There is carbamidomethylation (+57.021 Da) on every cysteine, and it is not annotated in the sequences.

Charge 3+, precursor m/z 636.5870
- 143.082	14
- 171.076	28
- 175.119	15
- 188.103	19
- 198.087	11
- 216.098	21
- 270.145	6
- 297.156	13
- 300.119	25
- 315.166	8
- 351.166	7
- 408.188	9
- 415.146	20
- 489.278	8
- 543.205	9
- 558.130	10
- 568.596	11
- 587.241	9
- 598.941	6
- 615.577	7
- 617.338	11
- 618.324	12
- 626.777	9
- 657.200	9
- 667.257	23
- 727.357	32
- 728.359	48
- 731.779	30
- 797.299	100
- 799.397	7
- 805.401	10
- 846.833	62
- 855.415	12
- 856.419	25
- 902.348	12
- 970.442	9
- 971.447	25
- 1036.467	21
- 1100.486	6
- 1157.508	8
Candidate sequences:
* NTVMECDACGMQQSVR + a sodium ion in place of a proton (+21.982 Da) (site open) 90%
Source protein: Cartilage oligomeric matrix protein (COMP, P49747) | Position in protein: 64-79
Annotation:
- 143.082	14 "n/a"
- 171.076	28 "n/a"
- 175.119	15 "y1"
- 188.103	19 "a2"
- 198.087	11 "b2-18"
- 216.098	21 "b2"
- 270.145	6 "n/a"
- 297.156	13 "b3-18"
- 300.119	25 "n/a"
- 315.166	8 "b3"
- 351.166	7 "n/a"
- 408.188	9 "n/a"
- 415.146	20 "n/a"
- 489.278	8 "y4"
- 543.205	9 "n/a"
- 558.130	10 "internal MECD[+21.9819]"
- 568.596	11 "n/a"
- 587.241	9 "y10^2"
- 598.941	6 "n/a"
- 615.577	7 "n/a"
- 617.338	11 "y5"
- 618.324	12 "n/a"
- 626.777	9 "n/a"
- 657.200	9 "n/a"
- 667.257	23 "y11^2"
- 727.357	32 "n/a"
- 728.359	48 "n/a"
- 731.779	30 "y12^2"
- 797.299	100 "y13^2"
- 799.397	7 "n/a"
- 805.401	10 "y7"
- 846.833	62 "y14^2"
- 855.415	12 "n/a"
- 856.419	25 "n/a"
- 902.348	12 "n/a"
- 970.442	9 "n/a"
- 971.447	25 "n/a"
- 1036.467	21 "y9"
- 1100.486	6 "n/a"
- 1157.508	8 "n/a"

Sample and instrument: Origin (species): Homo sapiens. Recorded for this sample: material: intervertebral disc; extract: 4M guanidine hydrochloride extract, tryptic peptides; fraction: high pH reversed-phase fraction 2. Proteolysis: trypsin. Acquired on Orbitrap Fusion Lumos with HCD.